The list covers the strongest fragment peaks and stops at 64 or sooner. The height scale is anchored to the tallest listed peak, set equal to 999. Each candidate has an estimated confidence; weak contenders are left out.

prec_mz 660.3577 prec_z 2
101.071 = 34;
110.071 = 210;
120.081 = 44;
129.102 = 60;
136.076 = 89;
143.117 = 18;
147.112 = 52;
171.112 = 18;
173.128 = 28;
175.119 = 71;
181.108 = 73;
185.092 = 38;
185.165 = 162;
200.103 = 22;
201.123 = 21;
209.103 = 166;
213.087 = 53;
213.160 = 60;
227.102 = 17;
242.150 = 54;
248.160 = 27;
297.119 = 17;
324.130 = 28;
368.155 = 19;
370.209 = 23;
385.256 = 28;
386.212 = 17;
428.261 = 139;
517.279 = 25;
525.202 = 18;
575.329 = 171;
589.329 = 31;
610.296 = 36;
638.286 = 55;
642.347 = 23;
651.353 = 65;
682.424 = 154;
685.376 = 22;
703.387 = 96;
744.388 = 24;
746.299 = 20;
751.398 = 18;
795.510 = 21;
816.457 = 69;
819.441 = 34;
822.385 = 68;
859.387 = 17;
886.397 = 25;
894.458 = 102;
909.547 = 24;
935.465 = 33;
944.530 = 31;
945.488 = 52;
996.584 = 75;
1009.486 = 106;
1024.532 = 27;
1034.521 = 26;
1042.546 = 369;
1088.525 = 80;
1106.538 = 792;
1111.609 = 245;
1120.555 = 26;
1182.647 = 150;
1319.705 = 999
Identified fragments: 175.119 -> y(1), 385.256 -> y(3), 682.424 -> y(6), 795.510 -> y(7), 909.547 -> y(8), 996.584 -> y(9), 1111.609 -> y(10), 1182.647 -> y(11), 209.103 -> b(2), 324.130 -> b(3), 525.202 -> b(5), 638.286 -> b(6), 935.465 -> b(9), 181.108 -> a(2), 610.296 -> a(6), 651.353 -> p-H2O²⁺, 1319.705 -> p, 110.071 -> imm. H
Top hit: HADSNLPSLPLR
P(correct): 99%
Monoisotopic mass: 1318.6993 Da
Precursor error: +1.1 ppm
Share of listed intensity explained: 43%
Neutral mass: 1318.701 Da

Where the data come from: Sample: Nicotiana benthamiana. Sample conditions: material: leaf nuclear fractions and isolated Cajal bodies; extract: fluorescence-activated sorted nuclei and particles, crosslink reversed; method: label-free, Orbitrap Exploris 480, top20 HCD; pooled peak list. The digesting enzyme was trypsin. The peak lists were processed by MaxQuant, which moves fragments of known charge to their 1+ m/z.